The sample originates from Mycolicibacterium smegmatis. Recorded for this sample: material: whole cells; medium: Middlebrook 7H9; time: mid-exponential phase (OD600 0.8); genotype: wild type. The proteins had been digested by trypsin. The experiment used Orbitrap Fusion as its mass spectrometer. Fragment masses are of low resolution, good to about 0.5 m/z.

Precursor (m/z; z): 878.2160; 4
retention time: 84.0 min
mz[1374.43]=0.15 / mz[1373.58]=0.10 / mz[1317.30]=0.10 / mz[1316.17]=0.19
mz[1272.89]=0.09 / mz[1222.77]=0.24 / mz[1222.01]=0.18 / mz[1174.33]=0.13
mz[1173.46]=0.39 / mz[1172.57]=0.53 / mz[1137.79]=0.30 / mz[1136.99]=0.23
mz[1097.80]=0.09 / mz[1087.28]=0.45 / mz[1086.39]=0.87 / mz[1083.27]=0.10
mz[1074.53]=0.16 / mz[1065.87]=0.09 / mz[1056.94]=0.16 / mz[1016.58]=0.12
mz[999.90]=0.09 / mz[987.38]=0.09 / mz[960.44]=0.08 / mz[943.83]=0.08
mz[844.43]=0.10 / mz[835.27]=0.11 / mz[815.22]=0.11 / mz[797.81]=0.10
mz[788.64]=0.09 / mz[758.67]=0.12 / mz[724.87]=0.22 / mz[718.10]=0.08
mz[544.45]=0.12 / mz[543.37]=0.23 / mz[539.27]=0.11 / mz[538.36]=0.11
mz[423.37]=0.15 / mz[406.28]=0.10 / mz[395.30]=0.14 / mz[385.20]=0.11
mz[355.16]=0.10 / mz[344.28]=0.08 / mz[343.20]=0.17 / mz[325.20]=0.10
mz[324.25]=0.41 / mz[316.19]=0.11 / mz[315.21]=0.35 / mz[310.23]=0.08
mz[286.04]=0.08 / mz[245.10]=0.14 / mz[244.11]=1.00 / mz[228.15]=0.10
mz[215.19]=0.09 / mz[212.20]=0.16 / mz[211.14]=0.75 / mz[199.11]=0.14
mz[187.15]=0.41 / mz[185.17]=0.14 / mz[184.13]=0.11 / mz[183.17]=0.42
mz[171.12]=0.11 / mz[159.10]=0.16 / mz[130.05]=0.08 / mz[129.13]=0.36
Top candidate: DAGVPLIVDSTVATPALC(cam)RPIEHGADIVVHSATK, probability 90%
PTMs: carbamidomethylation on C18
Precursor error: +0.0 ppm
Intensity explained: 42%
Backbone bonds with an ion: 13 of 33
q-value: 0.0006
From protein: O-acetylhomoserine/O-acetylserine sulfhydrylase (MSMEI_0232, I7FCS7)
Position in protein: 176-209
Protein's organism: Mycolicibacterium smegmatis
Precursor neutral mass: 3508.835 Da
Order taken from the database: D1-A2, P5-V8, S10-T11, P15-I21, E22-H23, G24-V29, S31-K34
Assigned peaks:
mz[1374.43]=0.15 (none) / mz[1373.58]=0.10 (y26^2+) / mz[1317.30]=0.10 (none) / mz[1316.17]=0.19 (y25^2+)
mz[1272.89]=0.09 (none) / mz[1222.77]=0.24 (none) / mz[1222.01]=0.18 (y23^2+) / mz[1174.33]=0.13 (none)
mz[1173.46]=0.39 (none) / mz[1172.57]=0.53 (y22^2+) / mz[1137.79]=0.30 (none) / mz[1136.99]=0.23 (y21^2+)
mz[1097.80]=0.09 (y11) / mz[1087.28]=0.45 (none) / mz[1086.39]=0.87 (y20^2+) / mz[1083.27]=0.10 (none)
mz[1074.53]=0.16 (b21^2+) / mz[1065.87]=0.09 (none) / mz[1056.94]=0.16 (y30^3+) / mz[1016.58]=0.12 (none)
mz[999.90]=0.09 (none) / mz[987.38]=0.09 (none) / mz[960.44]=0.08 (none) / mz[943.83]=0.08 (none)
mz[844.43]=0.10 (none) / mz[835.27]=0.11 (none) / mz[815.22]=0.11 (none) / mz[797.81]=0.10 (none)
mz[788.64]=0.09 (none) / mz[758.67]=0.12 (none) / mz[724.87]=0.22 (none) / mz[718.10]=0.08 (none)
mz[544.45]=0.12 (none) / mz[543.37]=0.23 (y5) / mz[539.27]=0.11 (none) / mz[538.36]=0.11 (none)
mz[423.37]=0.15 (none) / mz[406.28]=0.10 (y4) / mz[395.30]=0.14 (none) / mz[385.20]=0.11 (none)
mz[355.16]=0.10 (none) / mz[344.28]=0.08 (none) / mz[343.20]=0.17 (b4) / mz[325.20]=0.10 (none)
mz[324.25]=0.41 (none) / mz[316.19]=0.11 (none) / mz[315.21]=0.35 (a4) / mz[310.23]=0.08 (none)
mz[286.04]=0.08 (none) / mz[245.10]=0.14 (none) / mz[244.11]=1.00 (b3) / mz[228.15]=0.10 (none)
mz[215.19]=0.09 (none) / mz[212.20]=0.16 (none) / mz[211.14]=0.75 (none) / mz[199.11]=0.14 (none)
mz[187.15]=0.41 (b2) / mz[185.17]=0.14 (none) / mz[184.13]=0.11 (none) / mz[183.17]=0.42 (none)
mz[171.12]=0.11 (none) / mz[159.10]=0.16 (a2) / mz[130.05]=0.08 (none) / mz[129.13]=0.36 (y1-H2O)